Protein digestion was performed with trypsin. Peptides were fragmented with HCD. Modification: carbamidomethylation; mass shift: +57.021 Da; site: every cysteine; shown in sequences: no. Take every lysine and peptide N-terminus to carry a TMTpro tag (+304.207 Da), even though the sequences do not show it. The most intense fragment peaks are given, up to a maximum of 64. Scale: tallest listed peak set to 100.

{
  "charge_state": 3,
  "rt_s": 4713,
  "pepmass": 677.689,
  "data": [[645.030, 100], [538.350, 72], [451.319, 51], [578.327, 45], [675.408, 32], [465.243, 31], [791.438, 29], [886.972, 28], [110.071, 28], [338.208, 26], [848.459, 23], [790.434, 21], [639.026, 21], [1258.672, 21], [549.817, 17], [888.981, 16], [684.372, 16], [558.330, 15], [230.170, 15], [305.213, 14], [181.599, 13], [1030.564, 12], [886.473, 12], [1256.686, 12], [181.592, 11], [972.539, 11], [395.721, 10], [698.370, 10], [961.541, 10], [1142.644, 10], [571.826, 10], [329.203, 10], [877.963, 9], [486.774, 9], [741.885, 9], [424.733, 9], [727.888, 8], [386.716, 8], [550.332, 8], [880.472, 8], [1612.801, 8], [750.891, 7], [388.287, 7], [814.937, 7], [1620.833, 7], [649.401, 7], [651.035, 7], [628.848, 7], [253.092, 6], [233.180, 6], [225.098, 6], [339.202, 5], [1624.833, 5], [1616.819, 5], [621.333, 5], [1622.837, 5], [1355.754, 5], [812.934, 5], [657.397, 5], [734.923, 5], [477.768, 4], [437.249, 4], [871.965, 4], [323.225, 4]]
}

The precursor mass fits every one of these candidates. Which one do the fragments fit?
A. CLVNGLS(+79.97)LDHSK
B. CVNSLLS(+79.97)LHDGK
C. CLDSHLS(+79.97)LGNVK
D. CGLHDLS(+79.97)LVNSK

Choose A, CLVNGLS(+79.97)LDHSK. The counts of b and y ions that match are 11 for A, 2 for B, 3 for C and 3 for D.

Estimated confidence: firm, 99%
Annotated peaks:
| m/z | ion |
|---|---|
| 110.071 | H immonium |
| 225.098 | internal HS |
| 253.092 | internal DH |
| 305.213 | tag ion |
| 329.203 | y3-H2O²⁺ |
| 338.208 | y3²⁺ |
| 386.716 | y4-H2O²⁺ |
| 395.721 | y4²⁺ |
| 437.249 | a1 |
| 451.319 | y1 |
| 465.243 | b1 |
| 486.774 | y6-H3PO4²⁺ |
| 538.350 | y2 |
| 550.332 | a2 |
| 571.826 | y8-H3PO4²⁺ |
| 578.327 | b2 |
| 628.848 | y9-H3PO4²⁺ |
| 645.030 | prec-H3PO4³⁺ |
| 649.401 | a3 |
| 657.397 | y3-H2O |
| 675.408 | y3 |
| 698.370 | b10-H3PO4²⁺ |
| 734.923 | y11-H3PO4²⁺ |
| 741.885 | b11-H3PO4²⁺ |
| 790.434 | y4 |
| 791.438 | b4 |
| 848.459 | b5 |
| 961.541 | b6 |
| 972.539 | y6-H3PO4 |
| 1030.564 | b7-H3PO4 |
| 1142.644 | y8-H3PO4 |
| 1256.686 | y9-H3PO4 |
| 1258.672 | b9-H3PO4 |
| 1355.754 | y10-H3PO4 |